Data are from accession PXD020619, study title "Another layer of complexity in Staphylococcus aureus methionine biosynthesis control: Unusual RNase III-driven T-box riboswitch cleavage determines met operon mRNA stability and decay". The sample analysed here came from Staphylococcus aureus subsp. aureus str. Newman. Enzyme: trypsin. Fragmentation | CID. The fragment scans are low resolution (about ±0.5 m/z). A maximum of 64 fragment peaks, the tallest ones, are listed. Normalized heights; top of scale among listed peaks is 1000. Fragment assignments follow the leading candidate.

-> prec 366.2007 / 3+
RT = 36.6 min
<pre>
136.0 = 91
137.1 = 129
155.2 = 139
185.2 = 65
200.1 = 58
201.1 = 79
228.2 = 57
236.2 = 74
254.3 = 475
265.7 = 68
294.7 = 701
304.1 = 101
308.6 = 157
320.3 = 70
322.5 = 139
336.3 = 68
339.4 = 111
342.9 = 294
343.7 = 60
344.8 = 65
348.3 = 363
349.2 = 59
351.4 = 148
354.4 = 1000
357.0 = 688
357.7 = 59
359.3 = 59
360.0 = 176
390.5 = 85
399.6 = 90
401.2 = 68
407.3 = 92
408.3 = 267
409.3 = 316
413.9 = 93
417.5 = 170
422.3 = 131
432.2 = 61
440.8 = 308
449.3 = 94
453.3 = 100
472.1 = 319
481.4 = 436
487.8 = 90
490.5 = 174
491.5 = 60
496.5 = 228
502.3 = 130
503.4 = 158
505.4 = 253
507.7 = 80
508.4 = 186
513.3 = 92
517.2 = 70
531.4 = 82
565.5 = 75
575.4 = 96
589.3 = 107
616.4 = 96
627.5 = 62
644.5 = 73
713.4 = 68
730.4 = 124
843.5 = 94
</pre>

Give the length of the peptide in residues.
The peptide is 9 residues long.

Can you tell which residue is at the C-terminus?
K, lysine.

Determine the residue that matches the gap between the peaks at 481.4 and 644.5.
Delta = 163.1; match: tyrosine (Y) (residue mass 163.1).

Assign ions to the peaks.
y1 155.2, y2 254.3, y4 481.4, y5 644.5, y7^2 440.8, y8^2 505.4, b3 354.4, b4 453.3, b5 616.4, b5^2 308.6, b6 730.4, b7 843.5, b7^2 422.3, b8^2 472.1, y2-H2O 236.2, y5-NH3 627.5, b3-H2O 336.3, b6-NH3 713.4, b6-H2O^2 357.0, Y immonium 136.0

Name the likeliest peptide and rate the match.
SEHVYNLVK(+8)
Confidence: 99%
Other contenders: -